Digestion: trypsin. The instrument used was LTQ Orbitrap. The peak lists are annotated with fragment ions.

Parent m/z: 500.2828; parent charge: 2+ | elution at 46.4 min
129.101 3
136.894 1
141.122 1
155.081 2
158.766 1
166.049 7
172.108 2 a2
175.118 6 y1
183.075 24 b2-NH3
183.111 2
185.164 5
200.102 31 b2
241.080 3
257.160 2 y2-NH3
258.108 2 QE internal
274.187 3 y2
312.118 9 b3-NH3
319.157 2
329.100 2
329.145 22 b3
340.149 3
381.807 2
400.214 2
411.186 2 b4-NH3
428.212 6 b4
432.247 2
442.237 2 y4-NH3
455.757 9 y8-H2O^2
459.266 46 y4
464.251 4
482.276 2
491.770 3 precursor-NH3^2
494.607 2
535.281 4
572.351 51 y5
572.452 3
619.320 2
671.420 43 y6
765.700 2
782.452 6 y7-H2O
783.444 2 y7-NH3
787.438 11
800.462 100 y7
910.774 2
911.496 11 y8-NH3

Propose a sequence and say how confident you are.
AQEVLGQVR
Est. probability: 99%